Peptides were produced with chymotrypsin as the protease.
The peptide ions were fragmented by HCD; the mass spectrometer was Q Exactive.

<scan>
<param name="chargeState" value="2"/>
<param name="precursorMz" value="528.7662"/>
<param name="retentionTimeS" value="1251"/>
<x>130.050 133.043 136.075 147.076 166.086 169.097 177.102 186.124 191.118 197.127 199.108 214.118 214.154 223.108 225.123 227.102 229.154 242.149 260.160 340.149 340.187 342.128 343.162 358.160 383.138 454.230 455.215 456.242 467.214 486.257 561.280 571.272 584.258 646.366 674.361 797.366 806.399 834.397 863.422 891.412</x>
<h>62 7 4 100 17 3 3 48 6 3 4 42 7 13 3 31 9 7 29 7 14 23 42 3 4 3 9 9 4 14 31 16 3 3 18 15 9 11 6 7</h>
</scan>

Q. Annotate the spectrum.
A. y1 (147.076) | y2 (260.160) | y4 (486.257) | b2 (214.118) | b3 (343.162) | b4 (456.242) | b5 (571.272) | b7 (797.366) | y1-NH3 (130.050) | y2-H2O (242.149) | y5-NH3 (584.258) | a2 (186.124) | int PE-CO (199.108) | int PE (227.102) | int EID-H2O (340.149) | int PEI (340.187) | int DPE (342.128) | int EID (358.160) | int EIDP (455.215)

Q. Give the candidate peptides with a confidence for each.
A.
#1 NVEIDPEIQ | 0.99

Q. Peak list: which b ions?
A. b2, b3, b4, b5 and b7.